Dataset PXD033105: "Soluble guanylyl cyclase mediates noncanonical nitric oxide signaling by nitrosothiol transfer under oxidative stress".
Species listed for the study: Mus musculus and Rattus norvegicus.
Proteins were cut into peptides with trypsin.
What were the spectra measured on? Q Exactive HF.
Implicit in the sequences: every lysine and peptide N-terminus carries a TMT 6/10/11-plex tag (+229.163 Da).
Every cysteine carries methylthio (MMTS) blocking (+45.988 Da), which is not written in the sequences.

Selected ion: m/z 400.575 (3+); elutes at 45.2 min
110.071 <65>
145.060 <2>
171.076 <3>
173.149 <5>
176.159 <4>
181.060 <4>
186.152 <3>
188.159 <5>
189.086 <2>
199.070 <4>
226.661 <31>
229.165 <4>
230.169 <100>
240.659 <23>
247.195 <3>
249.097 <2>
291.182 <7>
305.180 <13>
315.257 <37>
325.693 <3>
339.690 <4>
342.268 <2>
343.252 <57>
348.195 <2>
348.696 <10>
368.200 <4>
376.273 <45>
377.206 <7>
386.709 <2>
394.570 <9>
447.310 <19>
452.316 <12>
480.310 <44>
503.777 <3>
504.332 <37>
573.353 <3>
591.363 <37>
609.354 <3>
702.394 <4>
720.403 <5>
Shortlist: {"HLTDGAK": "70%"}
Precursor neutral mass: 1198.703 Da
Peak labels:
110.071 <65> "imm H"
145.060 <2> "unknown"
171.076 <3> "unknown"
173.149 <5> "unknown"
176.159 <4> "unknown"
181.060 <4> "unknown"
186.152 <3> "unknown"
188.159 <5> "unknown"
189.086 <2> "unknown"
199.070 <4> "unknown"
226.661 <31> "unknown"
229.165 <4> "unknown"
230.169 <100> "tag ion"
240.659 <23> "b(2)++"
247.195 <3> "unknown"
249.097 <2> "unknown"
291.182 <7> "b(3)++"
305.180 <13> "unknown"
315.257 <37> "unknown"
325.693 <3> "unknown"
339.690 <4> "b(4)-H2O++"
342.268 <2> "unknown"
343.252 <57> "unknown"
348.195 <2> "unknown"
348.696 <10> "b(4)++"
368.200 <4> "b(5)-H2O++"
376.273 <45> "y(1)"
377.206 <7> "b(5)++"
386.709 <2> "unknown"
394.570 <9> "precursor-H2O+++"
447.310 <19> "y(2)"
452.316 <12> "a(2)"
480.310 <44> "b(2)"
503.777 <3> "unknown"
504.332 <37> "y(3)"
573.353 <3> "unknown"
591.363 <37> "unknown"
609.354 <3> "unknown"
702.394 <4> "y(5)-H2O"
720.403 <5> "y(5)"